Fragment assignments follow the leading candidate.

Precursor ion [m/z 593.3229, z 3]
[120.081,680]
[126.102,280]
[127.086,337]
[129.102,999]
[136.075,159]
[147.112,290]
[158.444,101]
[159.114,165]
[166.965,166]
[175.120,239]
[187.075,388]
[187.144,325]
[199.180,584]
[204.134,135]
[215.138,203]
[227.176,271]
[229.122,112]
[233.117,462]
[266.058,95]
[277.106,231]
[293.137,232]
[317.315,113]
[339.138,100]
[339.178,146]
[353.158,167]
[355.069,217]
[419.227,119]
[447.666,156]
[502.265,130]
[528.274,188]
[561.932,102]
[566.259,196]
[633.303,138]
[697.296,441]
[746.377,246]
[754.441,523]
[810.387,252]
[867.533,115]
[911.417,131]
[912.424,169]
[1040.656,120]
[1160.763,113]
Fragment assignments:
y1 147.112
y2 204.134
y4 419.227
y5 566.259
y6 697.296
y7 810.387
y8 911.417
b2 227.176
b7 754.441
b8 867.533
y1-H2O 129.102
y5-CH4SO 502.265
y6-CH4SO 633.303
a2 199.180
Assignment: ILLKGDNITLMM(+15.99)NTGK
Certainty: confident
Formula: C76H136N20O24S2 | Monoisotopic mass: 1776.9478 Da | Matched intensity: 42% | Precursor neutral mass: 1776.947 Da

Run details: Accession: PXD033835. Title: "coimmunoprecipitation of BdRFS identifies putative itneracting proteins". Organism of origin: Brachypodium distachyon. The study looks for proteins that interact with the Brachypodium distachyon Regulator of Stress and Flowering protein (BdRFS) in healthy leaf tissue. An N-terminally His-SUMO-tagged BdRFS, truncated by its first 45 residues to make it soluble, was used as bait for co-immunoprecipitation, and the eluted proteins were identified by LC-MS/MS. Recorded for this sample: material: leaf; health: healthy; extract: co-immunoprecipitation eluate, in-gel trypsin digest. The proteins underwent trypsin digestion. These spectra were measured on Q Exactive HF. Fragment peaks have been charge-reduced to 1+ wherever their charge could be determined.